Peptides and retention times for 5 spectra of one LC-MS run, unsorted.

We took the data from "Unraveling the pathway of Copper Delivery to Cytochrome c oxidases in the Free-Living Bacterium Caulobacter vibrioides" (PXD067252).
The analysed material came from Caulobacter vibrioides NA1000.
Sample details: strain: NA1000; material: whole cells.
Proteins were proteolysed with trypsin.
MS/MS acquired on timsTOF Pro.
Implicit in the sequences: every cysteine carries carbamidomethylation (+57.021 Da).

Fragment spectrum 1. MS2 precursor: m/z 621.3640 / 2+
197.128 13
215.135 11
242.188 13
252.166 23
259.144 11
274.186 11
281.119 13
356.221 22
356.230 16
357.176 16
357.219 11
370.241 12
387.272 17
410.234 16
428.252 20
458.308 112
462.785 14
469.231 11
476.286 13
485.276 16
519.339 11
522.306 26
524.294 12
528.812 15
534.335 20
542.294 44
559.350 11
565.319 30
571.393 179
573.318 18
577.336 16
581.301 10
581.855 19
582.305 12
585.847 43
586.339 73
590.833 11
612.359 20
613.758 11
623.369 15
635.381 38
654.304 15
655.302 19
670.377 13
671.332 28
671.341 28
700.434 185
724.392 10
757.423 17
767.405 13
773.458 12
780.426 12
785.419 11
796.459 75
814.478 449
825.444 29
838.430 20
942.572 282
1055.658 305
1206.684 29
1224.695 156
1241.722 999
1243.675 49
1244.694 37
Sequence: ADLKNEIALVR
P(correct): 0.99
Other contenders: nothing close
What each peak is: int. LK 242.188, y_2+ 274.186, int. LKN 356.230, int. NEI 357.176, y_3-NH3+ 370.241, y_3+ 387.272, b_4-H2O+ 410.234, b_4+ 428.252, y_4+ 458.308, y_8-H2O++ 462.785, b_5+ 542.294, y_5+ 571.393, y_10-NH3++ 577.336, y_10++ 585.847, prec-H2O++ 612.359, b_6-NH3+ 654.304, b_6+ 671.332, y_6+ 700.434, y_7-H2O+ 796.459, y_7+ 814.478, b_8-NH3+ 838.430, y_8+ 942.572, y_9+ 1055.658, prec+ 1241.722
Recorded at 32.1 min

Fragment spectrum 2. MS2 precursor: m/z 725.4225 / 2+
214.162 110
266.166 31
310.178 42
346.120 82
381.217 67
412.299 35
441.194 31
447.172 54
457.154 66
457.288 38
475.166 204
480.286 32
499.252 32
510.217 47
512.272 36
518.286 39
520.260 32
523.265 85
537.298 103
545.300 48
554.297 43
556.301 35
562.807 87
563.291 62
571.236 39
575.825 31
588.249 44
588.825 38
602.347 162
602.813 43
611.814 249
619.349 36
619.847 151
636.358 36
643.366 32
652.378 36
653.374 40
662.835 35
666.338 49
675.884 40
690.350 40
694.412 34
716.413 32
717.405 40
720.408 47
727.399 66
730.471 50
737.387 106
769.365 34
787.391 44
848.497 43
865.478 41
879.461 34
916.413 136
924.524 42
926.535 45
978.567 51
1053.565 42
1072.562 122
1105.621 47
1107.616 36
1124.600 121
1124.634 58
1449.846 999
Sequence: VLLAEGHKPSASLK
P(correct): 0.99
Other contenders: nothing close
What each peak is: y_10-H2O++ 518.286, y_11-NH3++ 554.297, y_11++ 562.807, y_6+ 602.347, y_12++ 619.349, b_13-H2O++ 643.366, b_13++ 652.378, y_13++ 675.884, prec-H2O++ 716.413, b_7+ 720.408, b_8+ 848.497, y_9+ 924.524, y_10+ 1053.565, y_11+ 1124.600, prec+ 1449.846
Recorded at 23.0 min

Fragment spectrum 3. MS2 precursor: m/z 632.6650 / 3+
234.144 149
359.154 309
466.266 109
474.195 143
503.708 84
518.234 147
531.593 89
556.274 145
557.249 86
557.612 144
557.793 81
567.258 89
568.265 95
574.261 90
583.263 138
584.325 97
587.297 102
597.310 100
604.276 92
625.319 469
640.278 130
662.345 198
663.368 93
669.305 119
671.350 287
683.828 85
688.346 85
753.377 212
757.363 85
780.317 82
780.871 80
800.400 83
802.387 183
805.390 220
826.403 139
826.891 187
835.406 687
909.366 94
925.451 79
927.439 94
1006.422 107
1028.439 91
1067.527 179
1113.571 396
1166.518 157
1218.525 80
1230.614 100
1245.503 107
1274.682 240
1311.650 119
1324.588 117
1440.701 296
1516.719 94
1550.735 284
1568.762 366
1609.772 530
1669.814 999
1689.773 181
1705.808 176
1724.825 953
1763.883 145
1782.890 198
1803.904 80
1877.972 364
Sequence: LITQEMLDAKDYAGISK
P(correct): 0.99
Other contenders: nothing close
What each peak is: y_2+ 234.144, int. TQE 359.154, y_7+ 753.377, y_15-H2O++ 826.403, y_15-NH3++ 826.891, y_15++ 835.406, b_8-NH3+ 927.439, y_10+ 1067.527, y_12+ 1311.650, y_13+ 1440.701, y_14-H2O+ 1550.735, y_14+ 1568.762, y_15+ 1669.814, y_16+ 1782.890
Recorded at 36.1 min

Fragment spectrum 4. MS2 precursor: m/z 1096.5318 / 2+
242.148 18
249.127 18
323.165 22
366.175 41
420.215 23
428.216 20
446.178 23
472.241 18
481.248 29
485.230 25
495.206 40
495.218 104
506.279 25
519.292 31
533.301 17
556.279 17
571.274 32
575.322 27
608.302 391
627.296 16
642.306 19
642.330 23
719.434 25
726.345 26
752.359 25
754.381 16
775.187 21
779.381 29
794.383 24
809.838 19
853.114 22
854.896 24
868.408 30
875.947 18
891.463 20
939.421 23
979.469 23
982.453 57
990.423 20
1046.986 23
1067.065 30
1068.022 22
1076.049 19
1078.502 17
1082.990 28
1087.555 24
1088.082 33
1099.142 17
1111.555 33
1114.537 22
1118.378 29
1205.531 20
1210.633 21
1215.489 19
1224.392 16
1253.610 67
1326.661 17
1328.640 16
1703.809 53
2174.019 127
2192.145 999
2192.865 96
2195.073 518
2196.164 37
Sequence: VHEELPYAATVETTAFEER
P(correct): 0.99
Other contenders: nothing close
What each peak is: b_3+ 366.175, b_4+ 495.218, b_10++ 556.279, b_5+ 608.302, y_11++ 627.296, y_6+ 752.359, b_7+ 868.408, y_8+ 982.453, y_18++ 1046.986, b_10+ 1111.555, b_11+ 1210.633, y_11+ 1253.610
Recorded at 36.9 min

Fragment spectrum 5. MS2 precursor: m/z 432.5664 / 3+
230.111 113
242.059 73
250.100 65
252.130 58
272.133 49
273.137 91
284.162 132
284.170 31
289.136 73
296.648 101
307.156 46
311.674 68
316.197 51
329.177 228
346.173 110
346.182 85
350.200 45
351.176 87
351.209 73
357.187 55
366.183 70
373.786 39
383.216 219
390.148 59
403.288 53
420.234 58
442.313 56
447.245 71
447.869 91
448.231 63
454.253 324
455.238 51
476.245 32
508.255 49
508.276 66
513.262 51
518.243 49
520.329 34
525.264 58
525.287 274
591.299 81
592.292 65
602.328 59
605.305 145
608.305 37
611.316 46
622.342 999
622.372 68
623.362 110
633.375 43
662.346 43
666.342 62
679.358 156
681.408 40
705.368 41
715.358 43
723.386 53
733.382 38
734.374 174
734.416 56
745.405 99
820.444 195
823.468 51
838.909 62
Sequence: TQVFPTPAAHAR
P(correct): 0.99
Other contenders: nothing close
What each peak is: b_2+ 230.111, y_6++ 311.674, b_3+ 329.177, int. FPT 346.173, int. AAHA 351.176, y_3-NH3+ 366.183, y_3+ 383.216, int. PAAHA 448.231, y_4+ 454.253, b_4+ 476.245, y_5-NH3+ 508.255, y_5+ 525.287, y_6-NH3+ 605.305, y_6+ 622.342, y_7-H2O+ 705.368, y_7+ 723.386, y_8+ 820.444
Recorded at 24.1 min